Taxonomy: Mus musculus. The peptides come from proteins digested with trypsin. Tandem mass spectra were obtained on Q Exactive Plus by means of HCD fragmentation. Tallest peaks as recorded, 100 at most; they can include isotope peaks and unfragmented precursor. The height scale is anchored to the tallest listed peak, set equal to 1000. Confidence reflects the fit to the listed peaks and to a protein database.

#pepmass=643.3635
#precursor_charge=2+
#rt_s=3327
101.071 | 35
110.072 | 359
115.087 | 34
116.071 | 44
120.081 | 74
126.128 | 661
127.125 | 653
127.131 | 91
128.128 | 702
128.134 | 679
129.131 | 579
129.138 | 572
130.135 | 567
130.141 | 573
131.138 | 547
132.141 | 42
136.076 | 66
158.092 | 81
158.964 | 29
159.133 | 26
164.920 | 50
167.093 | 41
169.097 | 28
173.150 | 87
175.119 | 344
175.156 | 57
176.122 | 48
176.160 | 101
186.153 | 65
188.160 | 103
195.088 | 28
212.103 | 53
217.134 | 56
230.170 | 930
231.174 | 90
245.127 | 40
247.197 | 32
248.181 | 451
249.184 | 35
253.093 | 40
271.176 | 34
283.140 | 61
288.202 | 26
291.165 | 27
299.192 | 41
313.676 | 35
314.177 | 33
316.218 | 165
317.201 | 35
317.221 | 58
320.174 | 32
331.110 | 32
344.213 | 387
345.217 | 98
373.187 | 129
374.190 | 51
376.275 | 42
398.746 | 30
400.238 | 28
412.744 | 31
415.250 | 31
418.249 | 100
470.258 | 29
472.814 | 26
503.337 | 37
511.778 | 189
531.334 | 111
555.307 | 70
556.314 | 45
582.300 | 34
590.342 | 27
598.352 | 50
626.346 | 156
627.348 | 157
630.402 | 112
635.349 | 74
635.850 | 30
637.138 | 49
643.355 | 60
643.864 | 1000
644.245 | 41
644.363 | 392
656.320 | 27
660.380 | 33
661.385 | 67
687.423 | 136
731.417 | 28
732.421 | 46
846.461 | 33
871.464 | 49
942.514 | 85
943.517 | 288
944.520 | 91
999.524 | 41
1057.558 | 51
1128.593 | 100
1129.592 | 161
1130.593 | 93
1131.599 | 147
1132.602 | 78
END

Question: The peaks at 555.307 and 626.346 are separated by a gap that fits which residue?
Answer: Observed 71.039, residue mass 71.037, matched to alanine (A).

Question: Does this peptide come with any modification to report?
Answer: Yes, this peptide has a TMT 6/10/11-plex tag on the N-terminus.

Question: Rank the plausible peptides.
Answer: [+229.1629]-NPNAPFQIR 0.99

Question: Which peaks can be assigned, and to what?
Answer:
Imm-Q	101.071
Imm-F	120.081
reporter ion	126.128
reporter ion	127.125
reporter ion	127.131
reporter ion	128.128
reporter ion	128.134
reporter ion	129.131
reporter ion	129.138
reporter ion	130.135
reporter ion	130.141
reporter ion	131.138
reporter ion isotope	132.141
y1-NH3	158.092
y1	175.119
y1 isotope	176.122
cleaved tag	230.170
cleaved tag isotope	231.174
y2-NH3	271.176
internal-PNA	283.140
y2	288.202
a1	316.218
a1 isotope	317.221
b1	344.213
b1 isotope	345.217
internal-PFQ	373.187
internal-PFQ isotope	374.190
b3	555.307
b3 isotope	556.314
a4	598.352
b4	626.346
y5	660.380
y6	731.417
y8	942.514

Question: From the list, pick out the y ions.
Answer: y1, y2, y5, y6 and y8.

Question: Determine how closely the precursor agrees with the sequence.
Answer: The calculated m/z comes out at 643.3644, for an error of -1.3 ppm.

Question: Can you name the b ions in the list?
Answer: b1, b3 and b4.

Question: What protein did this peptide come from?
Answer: STAGA complex 65 subunit gamma (Supt7l, Q9CZV5), residues 120 to 128; number of other genes with the same peptide: 1.